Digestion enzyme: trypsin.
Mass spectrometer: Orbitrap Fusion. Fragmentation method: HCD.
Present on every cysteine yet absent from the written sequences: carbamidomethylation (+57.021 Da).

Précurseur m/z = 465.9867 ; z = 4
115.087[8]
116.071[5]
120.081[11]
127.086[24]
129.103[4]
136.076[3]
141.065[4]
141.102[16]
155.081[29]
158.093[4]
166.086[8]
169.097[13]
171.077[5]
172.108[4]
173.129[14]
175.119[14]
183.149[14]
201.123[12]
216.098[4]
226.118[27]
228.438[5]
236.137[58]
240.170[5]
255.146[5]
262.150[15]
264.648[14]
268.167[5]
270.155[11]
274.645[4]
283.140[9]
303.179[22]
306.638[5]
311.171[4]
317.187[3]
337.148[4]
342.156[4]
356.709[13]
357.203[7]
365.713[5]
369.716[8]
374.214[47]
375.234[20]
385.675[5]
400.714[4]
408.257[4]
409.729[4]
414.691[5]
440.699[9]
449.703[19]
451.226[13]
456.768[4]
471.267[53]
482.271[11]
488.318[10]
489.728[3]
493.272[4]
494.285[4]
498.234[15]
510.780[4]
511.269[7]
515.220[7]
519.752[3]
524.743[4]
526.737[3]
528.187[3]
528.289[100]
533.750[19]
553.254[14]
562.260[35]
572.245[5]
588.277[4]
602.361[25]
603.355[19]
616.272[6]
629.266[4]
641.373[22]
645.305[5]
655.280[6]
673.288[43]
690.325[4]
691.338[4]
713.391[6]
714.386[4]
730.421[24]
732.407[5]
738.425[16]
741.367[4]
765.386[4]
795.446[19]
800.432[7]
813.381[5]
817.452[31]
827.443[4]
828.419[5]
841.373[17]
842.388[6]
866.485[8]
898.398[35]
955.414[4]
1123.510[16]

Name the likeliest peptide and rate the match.
GDRGETGPAGPAGPIGPAGAR (confident, 99%)

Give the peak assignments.
528.289 y6, 236.137 y5^2, 471.267 y5, 374.214 y4, 673.288 b7, 562.260 b13^2, 898.398 b10, 155.081 int. GP, 226.118 int. GPA, 127.086 int. GP-CO, 641.373 y7, 303.179 y3, 449.703 b10^2, 533.750 b12^2, 795.446 y9, 841.373 b9, 141.102 int. PA-CO, 738.425 y8, 1123.510 b13, 498.234 b11^2, 264.648 y6^2, 553.254 b13-H2O^2, 175.119 y1, 451.226 int. PAGPAG, 169.097 int. PA, 482.271 y11^2, 283.140 int. GPAG, 440.699 b10-H2O^2, 369.716 y8^2, 866.485 y10, 515.220 b5, 616.272 b6, 655.280 b7-H2O, 385.675 b8^2, 268.167 int. GPI, 813.381 a9, 337.148 b7^2, 158.093 y1-NH3, 510.780 y12^2, 588.277 a6, 524.743 b12-H2O^2

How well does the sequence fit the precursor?
The error is -3.3 ppm, given a calculated m/z of 465.9882.